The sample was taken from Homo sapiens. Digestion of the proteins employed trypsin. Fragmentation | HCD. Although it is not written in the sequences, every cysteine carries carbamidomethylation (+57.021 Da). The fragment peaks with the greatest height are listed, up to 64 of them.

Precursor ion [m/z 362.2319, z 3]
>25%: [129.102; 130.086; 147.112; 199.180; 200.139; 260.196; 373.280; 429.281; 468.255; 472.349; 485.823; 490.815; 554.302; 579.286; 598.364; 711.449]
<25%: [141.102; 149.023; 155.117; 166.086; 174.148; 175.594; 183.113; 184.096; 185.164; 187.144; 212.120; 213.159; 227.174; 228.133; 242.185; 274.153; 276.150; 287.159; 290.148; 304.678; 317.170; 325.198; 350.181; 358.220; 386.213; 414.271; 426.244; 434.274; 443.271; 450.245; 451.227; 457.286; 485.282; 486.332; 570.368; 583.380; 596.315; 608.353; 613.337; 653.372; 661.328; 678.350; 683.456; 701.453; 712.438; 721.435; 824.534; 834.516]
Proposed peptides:
#1 NIRTQVLIK: firm
Mods: none
Elemental formula: C48H89N15O13
Calculated monoisotopic mass: 1083.6764 Da
Precursor mass error: -2.4 ppm
Share of listed intensity explained: 58%
From protein: COP9 signalosome complex subunit 2 (COPS2, P61201)
Residues: 353-361
Observed mass: 1083.674 Da
Order not fixed by the main ion series: none
Marked peaks: y1-H2O at 129.102; y1-NH3 at 130.086; y1 at 147.112; VL-CO internal at 185.164; y3 2+ at 187.144; LI-CO internal at 199.180; a2 at 200.139; VL internal at 213.159; LI internal at 227.174; b2 at 228.133; y2-H2O at 242.185; y2 at 260.196; y3 at 373.280; RTQ internal at 386.213; y7 2+ at 429.281; a4 at 457.286; b4-NH3 at 468.255; y4 at 472.349; b4 at 485.282; y8 2+ at 485.823; y5-NH3 at 583.380; b5-NH3 at 596.315; b5 at 613.337; y6 at 701.453